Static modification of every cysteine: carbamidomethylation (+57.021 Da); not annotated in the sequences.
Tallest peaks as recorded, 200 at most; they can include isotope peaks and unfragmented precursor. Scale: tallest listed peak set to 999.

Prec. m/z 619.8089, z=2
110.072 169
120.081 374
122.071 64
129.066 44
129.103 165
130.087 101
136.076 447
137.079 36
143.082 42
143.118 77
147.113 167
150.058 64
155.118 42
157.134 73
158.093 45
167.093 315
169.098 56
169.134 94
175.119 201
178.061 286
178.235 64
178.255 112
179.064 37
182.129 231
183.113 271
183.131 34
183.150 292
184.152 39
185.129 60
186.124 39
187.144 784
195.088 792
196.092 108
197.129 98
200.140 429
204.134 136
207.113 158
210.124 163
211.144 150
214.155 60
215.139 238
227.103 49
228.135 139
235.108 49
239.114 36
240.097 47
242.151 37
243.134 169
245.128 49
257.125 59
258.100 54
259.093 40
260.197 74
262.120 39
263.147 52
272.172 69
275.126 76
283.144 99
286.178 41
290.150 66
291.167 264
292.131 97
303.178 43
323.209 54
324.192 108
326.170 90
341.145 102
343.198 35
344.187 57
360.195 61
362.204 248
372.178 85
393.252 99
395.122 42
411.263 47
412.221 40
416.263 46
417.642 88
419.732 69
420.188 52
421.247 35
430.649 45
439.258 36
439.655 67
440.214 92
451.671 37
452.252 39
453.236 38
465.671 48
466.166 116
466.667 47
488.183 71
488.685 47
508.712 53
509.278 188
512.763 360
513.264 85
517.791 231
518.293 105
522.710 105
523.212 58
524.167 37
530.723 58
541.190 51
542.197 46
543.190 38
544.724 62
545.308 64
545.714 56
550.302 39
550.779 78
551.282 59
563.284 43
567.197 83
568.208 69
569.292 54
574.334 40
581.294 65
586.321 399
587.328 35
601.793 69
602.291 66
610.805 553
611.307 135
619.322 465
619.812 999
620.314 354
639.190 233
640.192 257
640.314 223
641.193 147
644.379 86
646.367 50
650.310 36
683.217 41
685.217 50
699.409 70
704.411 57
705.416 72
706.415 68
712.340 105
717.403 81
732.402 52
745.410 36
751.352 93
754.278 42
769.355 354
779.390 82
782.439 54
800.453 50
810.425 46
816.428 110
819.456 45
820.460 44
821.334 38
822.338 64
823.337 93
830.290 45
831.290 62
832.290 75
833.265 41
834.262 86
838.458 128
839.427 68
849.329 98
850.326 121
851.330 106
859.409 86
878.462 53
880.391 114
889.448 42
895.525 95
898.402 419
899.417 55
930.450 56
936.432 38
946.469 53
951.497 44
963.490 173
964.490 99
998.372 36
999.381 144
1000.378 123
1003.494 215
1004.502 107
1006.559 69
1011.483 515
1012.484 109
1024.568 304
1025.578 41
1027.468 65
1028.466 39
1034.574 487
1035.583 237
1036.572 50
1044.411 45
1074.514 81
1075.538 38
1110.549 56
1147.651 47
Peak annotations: 147.113 y1, 204.134 y2, 291.167 y3, 362.204 y4, 509.278 y5, 640.314 y6, 769.355 y7, 898.402 y8, 1011.483 y9, 1110.549 y10, 228.135 b2, 129.103 y1-H2O, 130.087 y1-NH3, 186.124 y2-H2O, 751.352 y7-H2O, 880.391 y8-H2O, 210.124 b2-H2O, 323.209 b3-H2O, 324.192 b3-NH3, 452.252 b4-H2O, 453.236 b4-NH3, 581.294 b5-H2O, 712.340 b6-H2O, 859.409 b7-H2O, 930.450 b8-H2O, 200.140 a2, 610.805 precursor-H2O(2+), 619.812 precursor(2+), 372.178 int LEE, 120.081 immonium F, 611.307 precursor-H2O(2+) isotope, 620.314 precursor(2+) isotope, 1012.484 y9 isotope
Likeliest peptide: QVLEEMFASGK
Match confidence: 99%
Calculated mass: 1237.6013 Da
Mass error: +1.6 ppm
Share of listed intensity explained: 29%
Backbone bonds with an ion: 10 of 10

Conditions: The material is from Moorella thermoacetica ATCC 39073. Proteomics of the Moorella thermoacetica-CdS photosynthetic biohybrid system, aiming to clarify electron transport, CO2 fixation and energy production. Experimental condition: strain: ATCC 39073. The enzyme used for digestion was trypsin. MS2 spectra: HCD, acquired on Orbitrap Fusion Lumos.